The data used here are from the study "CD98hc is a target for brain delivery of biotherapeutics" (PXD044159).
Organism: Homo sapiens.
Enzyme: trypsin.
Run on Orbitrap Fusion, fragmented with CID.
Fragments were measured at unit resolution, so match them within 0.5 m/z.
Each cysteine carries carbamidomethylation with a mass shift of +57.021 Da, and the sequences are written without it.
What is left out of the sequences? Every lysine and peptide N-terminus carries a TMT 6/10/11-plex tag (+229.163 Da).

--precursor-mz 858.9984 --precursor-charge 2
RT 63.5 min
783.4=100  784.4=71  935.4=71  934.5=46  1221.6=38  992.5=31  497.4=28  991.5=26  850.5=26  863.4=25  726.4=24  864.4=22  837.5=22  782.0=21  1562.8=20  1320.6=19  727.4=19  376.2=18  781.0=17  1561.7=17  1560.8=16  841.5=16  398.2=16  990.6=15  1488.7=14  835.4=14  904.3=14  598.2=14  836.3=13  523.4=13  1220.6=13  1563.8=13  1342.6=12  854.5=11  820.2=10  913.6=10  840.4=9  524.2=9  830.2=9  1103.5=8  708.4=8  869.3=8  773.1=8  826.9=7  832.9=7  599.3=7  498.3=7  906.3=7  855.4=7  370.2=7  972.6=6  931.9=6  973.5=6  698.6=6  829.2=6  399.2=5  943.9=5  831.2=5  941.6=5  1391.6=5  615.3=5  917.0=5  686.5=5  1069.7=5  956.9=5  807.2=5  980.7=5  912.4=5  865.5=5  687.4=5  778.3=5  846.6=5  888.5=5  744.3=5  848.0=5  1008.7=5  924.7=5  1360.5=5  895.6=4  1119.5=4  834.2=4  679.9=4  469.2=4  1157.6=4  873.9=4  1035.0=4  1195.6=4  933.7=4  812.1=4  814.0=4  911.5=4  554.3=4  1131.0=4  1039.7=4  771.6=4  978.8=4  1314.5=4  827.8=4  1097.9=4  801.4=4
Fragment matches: y1+ +K 376.2, y2+ +F 523.4, y4+ +PY 783.4, y5+ +A 854.5, y6+ +H 991.5, y7+ +Q 1119.5, y8+ +T 1220.6, b2+ +PA 398.2, b3+ +V 497.4, b4+ +T 598.2, b5+ +Q 726.4, b6+ +H 863.4, b7+ +A 934.5, b5-H2O+ 708.4, a2+ 370.2, a3+ 469.2, b2+ iso1 399.2, b3+ iso1 498.3, b4+ iso1 599.3, y5+ iso1 855.4
Suggested sequence: PAVTQHAPYFK, 99%
Calculated monoisotopic mass: 1715.9765 Da; Mass error: +3.4 ppm; Explained intensity: 31%; From protein: Thioredoxin-dependent peroxide reductase, mitochondrial (PRDX3, P30048); Residues: 63-73; Species: Homo sapiens; Observed mass: 1715.982 Da; Order not shown by the fragments: P1-A2, P8-Y9